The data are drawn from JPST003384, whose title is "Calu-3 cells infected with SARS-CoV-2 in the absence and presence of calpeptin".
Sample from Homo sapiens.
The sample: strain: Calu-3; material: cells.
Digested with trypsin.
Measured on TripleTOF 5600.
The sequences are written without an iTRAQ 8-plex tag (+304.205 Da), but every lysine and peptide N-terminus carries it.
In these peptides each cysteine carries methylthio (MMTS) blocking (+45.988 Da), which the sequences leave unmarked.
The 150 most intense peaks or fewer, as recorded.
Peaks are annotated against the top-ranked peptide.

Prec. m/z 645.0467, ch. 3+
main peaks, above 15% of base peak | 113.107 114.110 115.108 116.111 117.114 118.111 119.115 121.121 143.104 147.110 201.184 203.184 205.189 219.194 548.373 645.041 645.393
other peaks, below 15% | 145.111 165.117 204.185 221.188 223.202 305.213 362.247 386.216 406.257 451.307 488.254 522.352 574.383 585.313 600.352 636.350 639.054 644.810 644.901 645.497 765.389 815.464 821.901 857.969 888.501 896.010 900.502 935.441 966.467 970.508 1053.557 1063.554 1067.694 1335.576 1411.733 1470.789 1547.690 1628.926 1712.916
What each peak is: 451.31: y1 +K; 548.37: y2 +P; 1067.69: y4 +SK; 406.26: b1 +T; 636.35: b3 +TE; 765.39: b4 +E; 935.44: b6-H2O; 639.05: parent-H2O^3+; 305.21: whole tag; 113.11: tag reporter; 114.11: tag reporter; 115.11: tag reporter; 116.11: tag reporter; 117.11: tag reporter; 118.11: tag reporter; 119.12: tag reporter; 121.12: tag reporter
Sequence: TTEETSKPK
Confidence in the match: 99%
Next best: nothing close
Modifications: only the fixed ones
Theoretical neutral mass: 1932.1296 Da
Backbone bonds with an ion: 6 of 8
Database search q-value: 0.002
Source protein: Calpastatin (CAST, P20810)
Species: Homo sapiens